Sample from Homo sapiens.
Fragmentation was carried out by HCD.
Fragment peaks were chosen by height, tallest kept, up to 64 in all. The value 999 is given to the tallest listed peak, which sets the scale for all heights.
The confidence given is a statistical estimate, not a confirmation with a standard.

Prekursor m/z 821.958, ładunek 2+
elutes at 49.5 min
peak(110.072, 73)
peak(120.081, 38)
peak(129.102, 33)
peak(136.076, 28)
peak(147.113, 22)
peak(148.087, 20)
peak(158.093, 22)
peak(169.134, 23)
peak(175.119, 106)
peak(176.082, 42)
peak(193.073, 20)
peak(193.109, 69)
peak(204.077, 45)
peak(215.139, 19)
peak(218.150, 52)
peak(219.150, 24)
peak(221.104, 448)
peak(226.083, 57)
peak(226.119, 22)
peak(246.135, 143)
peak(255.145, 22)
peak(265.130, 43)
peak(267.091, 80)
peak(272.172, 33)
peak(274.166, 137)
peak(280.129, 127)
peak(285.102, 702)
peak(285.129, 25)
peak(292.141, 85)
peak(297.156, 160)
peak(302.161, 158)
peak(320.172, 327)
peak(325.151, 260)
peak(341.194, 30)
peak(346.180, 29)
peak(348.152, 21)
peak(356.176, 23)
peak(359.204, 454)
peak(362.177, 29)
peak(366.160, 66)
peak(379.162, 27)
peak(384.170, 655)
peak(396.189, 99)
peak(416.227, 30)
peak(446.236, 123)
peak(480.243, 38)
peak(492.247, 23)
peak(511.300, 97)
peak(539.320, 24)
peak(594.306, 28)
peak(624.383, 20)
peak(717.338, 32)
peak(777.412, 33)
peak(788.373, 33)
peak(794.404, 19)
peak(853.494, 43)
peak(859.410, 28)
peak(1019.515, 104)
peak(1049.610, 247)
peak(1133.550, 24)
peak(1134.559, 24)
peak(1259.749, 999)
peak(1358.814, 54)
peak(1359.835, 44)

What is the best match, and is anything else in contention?
M(+15.99)HVPLPVTQLPAAPR
Confidence: 99%
Competing matches: none

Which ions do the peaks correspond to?
1259.749 y12, 285.102 b2, 384.170 b3, 221.104 b2-CH4SO, 320.172 b3-CH4SO, 1049.610 y10, 175.119 y1, 511.300 y5, 267.091 b2-H2O, 110.072 immonium H, 366.160 b3-H2O, 1358.814 y13, 853.494 y8, 272.172 y2, 594.306 b5, 539.320 int(PVTQL), 356.176 a3, 255.145 y2-NH3, 158.093 y1-NH3, 624.383 y6

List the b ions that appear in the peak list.
b2, b3 and b5.

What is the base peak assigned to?
You are looking at y12 at m/z 1259.749, which corresponds to the last 12 residues (PLPVTQLPAAPR), charge 1+.

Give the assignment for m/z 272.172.
mz=272.172; ion=y2; description=the last 2 residues (PR), charge 1+